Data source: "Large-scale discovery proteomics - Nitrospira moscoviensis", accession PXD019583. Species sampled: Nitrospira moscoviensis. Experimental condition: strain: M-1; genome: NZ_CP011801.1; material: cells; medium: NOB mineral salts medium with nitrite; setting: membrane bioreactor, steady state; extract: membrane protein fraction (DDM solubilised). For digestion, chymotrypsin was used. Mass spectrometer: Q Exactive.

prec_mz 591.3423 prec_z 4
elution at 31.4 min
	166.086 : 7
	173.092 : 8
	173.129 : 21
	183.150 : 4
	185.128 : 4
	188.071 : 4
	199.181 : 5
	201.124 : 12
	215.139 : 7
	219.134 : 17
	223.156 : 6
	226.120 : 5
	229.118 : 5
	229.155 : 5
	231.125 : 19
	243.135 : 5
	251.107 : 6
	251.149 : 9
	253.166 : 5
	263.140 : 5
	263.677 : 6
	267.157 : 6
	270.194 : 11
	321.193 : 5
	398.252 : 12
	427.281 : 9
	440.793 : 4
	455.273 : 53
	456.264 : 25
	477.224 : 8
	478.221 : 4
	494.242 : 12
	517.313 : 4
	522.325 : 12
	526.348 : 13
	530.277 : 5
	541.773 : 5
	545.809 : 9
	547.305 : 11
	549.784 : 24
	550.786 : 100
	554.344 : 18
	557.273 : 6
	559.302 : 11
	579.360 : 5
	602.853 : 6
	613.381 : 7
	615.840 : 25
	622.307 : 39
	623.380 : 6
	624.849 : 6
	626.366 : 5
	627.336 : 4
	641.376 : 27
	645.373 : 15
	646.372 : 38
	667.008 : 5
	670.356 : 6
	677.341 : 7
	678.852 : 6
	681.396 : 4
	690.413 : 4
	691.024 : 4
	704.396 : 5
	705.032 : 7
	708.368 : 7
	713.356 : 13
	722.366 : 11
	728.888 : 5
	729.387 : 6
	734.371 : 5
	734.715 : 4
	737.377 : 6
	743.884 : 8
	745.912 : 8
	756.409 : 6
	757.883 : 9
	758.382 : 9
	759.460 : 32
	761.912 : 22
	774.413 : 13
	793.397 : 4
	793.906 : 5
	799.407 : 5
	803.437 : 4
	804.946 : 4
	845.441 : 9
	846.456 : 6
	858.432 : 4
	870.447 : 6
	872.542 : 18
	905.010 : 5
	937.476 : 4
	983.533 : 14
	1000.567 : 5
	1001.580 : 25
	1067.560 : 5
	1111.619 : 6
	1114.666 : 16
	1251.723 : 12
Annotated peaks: 455.27 -> b4; 646.37 -> y5; 759.46 -> y6; 641.38 -> b6; 615.84 -> b11-H2O^2+; 1001.58 -> y8; 554.34 -> b5; 872.54 -> y7; 219.13 -> b4-H2O^2+; 1114.67 -> y9; 983.53 -> b9; 526.35 -> a5; 1251.72 -> y10; 398.25 -> b3; 270.19 -> b2; 547.31 -> y4; 427.28 -> a4; 745.91 -> b13^2+; 613.38 -> a6; 624.85 -> b11^2+; 1111.62 -> b10; 321.19 -> b6^2+; 253.17 -> b2-NH3; 530.28 -> y4-NH3; 905.01 -> y15^2+; 263.14 -> y2; 626.37 -> y10^2+; 690.41 -> y11^2+; 804.95 -> y13^2+; 681.40 -> b12^2+
Candidate: RLQGVSINDKHIEIIVRQML (99%)
Mods: none
Calculated monoisotopic mass: 2361.3315 Da
Precursor mass error: +3.6 ppm
Taxon: Nitrospira moscoviensis
Neutral mass: 2361.340 Da
Order taken from the database: R1-L2, N8-D9, R17-Q18, M19-L20